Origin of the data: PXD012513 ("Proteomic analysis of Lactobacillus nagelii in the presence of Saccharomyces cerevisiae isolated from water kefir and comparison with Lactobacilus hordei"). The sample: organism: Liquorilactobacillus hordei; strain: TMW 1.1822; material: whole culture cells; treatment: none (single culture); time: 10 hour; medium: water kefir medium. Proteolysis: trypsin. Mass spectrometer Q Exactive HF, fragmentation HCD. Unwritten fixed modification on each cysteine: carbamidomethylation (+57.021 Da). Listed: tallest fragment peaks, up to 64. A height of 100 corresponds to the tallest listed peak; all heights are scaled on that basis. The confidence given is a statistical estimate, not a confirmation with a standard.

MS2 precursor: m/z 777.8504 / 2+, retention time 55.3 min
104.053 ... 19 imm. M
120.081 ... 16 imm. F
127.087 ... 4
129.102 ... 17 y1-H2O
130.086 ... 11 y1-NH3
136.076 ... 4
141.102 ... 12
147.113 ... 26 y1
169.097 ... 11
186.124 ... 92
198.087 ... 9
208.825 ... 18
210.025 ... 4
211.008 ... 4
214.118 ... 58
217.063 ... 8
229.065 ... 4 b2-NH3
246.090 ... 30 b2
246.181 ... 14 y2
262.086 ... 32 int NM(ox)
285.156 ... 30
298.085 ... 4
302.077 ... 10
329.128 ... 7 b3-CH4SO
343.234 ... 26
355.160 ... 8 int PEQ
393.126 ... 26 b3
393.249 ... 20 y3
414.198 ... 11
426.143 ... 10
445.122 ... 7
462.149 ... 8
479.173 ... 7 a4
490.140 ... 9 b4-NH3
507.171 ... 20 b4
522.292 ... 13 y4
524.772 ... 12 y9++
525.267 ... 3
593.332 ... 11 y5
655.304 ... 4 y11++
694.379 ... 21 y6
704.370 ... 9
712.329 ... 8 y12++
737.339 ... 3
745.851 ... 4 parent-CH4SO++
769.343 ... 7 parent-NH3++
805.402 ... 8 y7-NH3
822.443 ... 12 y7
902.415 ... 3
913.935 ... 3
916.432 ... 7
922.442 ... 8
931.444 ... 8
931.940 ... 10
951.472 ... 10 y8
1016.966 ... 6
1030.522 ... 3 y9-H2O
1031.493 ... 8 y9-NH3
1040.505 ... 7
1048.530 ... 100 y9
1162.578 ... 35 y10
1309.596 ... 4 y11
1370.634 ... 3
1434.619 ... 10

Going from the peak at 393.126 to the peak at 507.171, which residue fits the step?
The step is 114.045; asparagine (N) has residue mass 114.043 and matches it.

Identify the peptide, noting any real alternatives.
MNM(ox)NPEQTAEFVK, 0.99

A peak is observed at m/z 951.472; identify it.
What appears at m/z 951.472 is y8, namely the last 8 residues (EQTAEFVK), charge 1+.

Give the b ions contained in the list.
b2, b3 and b4.

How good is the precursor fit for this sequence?
Theoretical m/z = 777.8500, thus error = +0.5 ppm.

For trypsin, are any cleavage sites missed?
Missed cleavages: none.